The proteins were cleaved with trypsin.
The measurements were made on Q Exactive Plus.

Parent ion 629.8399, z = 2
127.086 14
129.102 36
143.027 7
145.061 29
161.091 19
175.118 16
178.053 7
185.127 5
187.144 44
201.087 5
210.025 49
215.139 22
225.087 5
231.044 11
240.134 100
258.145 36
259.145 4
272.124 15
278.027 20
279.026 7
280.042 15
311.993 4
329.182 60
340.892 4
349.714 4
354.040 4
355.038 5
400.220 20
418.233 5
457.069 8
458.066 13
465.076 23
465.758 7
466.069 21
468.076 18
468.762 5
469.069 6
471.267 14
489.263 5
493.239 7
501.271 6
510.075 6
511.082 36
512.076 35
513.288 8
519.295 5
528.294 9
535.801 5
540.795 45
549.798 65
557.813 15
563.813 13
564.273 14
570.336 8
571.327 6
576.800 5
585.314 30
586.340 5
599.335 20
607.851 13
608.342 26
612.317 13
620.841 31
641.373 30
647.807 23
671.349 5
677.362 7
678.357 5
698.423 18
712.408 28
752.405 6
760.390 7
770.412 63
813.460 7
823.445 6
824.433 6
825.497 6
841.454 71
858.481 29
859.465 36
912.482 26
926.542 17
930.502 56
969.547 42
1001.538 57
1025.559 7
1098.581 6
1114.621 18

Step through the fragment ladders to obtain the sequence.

Taking the precursor at m/z 629.8399 with its charge of 2+, we get a neutral mass of 1257.665 Da.

Beginning at water plus a proton (19.018), read the y ions from the C-terminus:
y2 161.091: +142.073 = a gap consistent with A + A
y4 418.233: +257.142 = a gap that could be E + K, or R + T
y5 489.263: +71.030 = A
y7 760.390: +271.127 = a gap that could be D + R
y8 859.465: +99.075 = V
y9 930.502: +71.037 = A
y10 1001.538: +71.036 = A
y11 1114.621: +113.083 = L/I
Last y -> MH+ (whole peptide): 144.05 = a gap that could be G + S

b series, read from the N-terminus, starting from a proton (1.007):
b ion 145.061: +144.054 = a gap that could be G + S
b ion 258.145: +113.084 = L/I
b ion 329.182: +71.037 = A
b ion 400.220: +71.038 = A
b ion 770.412: +370.192 = an open gap
b ion 841.454: +71.042 = A
b ion 969.547: +128.093 = K
b ion 1098.581: +129.034 = E
Subtract the last b ion from the whole peptide (MH+, less water): 142.08 = a gap consistent with A + A

These singly charged ions give only part of the sequence: [gap 144.054]LAAV[gap 271.127]AKE[gap 142.073]. I and L are not distinguished.

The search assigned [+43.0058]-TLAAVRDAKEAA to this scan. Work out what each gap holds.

The gap of 144.054 is [+43.0058]-T, calculated 144.053.
The gap of 271.127 is RD, calculated 271.128.
The gap of 142.073 is AA, calculated 142.074.
Whole peptide: calculated 1257.668 Da, measured 1257.665.

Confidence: fairly confident
What each peak is: {"145.061": "b1", "161.091": "y2", "185.127": "int(LA)", "201.087": "int(EA)", "240.134": "b2-18", "258.145": "b2", "272.124": "y3-18", "329.182": "b3", "400.220": "b4", "418.233": "y4", "465.758": "y9(2+)", "471.267": "int(RDAK)", "489.263": "y5", "501.271": "y10(2+)", "540.795": "b10-18(2+)", "549.798": "b10(2+)", "557.813": "y11(2+)", "576.800": "b11-17(2+)", "585.314": "b11(2+)", "620.841": "prec-18(2+)", "752.405": "b7-18", "760.390": "y7", "770.412": "b7", "813.460": "a8", "823.445": "b8-18", "824.433": "b8-17", "841.454": "b8", "859.465": "y8", "912.482": "y9-18", "930.502": "y9", "969.547": "b9", "1001.538": "y10", "1098.581": "b10", "1114.621": "y11"}